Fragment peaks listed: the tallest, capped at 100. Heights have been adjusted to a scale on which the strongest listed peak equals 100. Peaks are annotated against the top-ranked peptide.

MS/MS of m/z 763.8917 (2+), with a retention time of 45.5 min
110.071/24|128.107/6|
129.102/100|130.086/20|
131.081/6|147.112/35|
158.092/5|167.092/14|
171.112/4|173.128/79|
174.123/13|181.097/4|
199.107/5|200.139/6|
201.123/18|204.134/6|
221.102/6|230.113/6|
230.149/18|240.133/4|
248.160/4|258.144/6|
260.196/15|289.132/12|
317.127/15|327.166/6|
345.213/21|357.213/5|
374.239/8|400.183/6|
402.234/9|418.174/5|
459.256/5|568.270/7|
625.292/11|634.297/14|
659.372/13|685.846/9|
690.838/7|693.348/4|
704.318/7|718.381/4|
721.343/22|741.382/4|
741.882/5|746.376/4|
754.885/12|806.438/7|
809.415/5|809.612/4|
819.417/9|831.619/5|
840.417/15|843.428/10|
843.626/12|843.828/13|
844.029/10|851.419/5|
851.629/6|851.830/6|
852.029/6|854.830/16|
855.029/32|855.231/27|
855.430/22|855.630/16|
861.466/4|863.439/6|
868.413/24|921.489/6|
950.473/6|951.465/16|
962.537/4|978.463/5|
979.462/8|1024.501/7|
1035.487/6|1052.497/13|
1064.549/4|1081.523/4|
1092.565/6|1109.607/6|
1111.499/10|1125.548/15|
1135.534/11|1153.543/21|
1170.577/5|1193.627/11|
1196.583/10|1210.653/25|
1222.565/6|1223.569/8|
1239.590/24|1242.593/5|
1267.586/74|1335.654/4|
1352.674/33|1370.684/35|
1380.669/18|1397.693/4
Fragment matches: y(1) = 147.11, y(2) = 260.20, y(3) = 374.24, y(6) = 659.37, y(7) = 806.44, y(8) = 962.54, y(9) = 1109.61, y(10) = 1210.65, y(11) = 1370.68, y(11)^2+ = 685.85, b(2) = 317.13, b(3) = 418.17, b(5) = 721.34, b(6) = 868.41, b(8) = 1052.50, b(9) = 1153.54, b(10) = 1267.59, b(10)^2+ = 634.30, b(11) = 1380.67, b(11)^2+ = 690.84, y(1)-NH3 = 130.09, y(3)-NH3 = 357.21, y(10)-NH3 = 1193.63, y(11)-H2O = 1352.67, b(5)-NH3 = 704.32, b(9)-H2O = 1135.53, b(9)-H2O^2+ = 568.27, b(10)-H2O^2+ = 625.29, a(1) = 129.10, a(2) = 289.13, a(5) = 693.35, a(6) = 840.42, a(8) = 1024.50, a(9) = 1125.55, a(10) = 1239.59, p-H2O^2+ = 754.89, int PSTN = 400.18
Match: (+57.02)-VC(+57.02)TFRFPSTNIK
P(correct): 85%
Formula: C68H107N19O19S
Theoretical neutral mass: 1525.7711 Da
Intensity explained: 52%
From protein: Forkhead box protein K2 (FOXK2, Q01167)
Location: 140-151
Taxon: Homo sapiens
Residues the ladder does not order: P7-S8

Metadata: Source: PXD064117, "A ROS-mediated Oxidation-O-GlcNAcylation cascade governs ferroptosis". Sample organism: Homo sapiens. Recorded for this sample: material: immunoprecipitated FOXK2 protein; extract: FOXK2 immunoprecipitation, S-Trap digest. Digest: trypsin. Data were collected with HCD fragmentation on Orbitrap Fusion Lumos.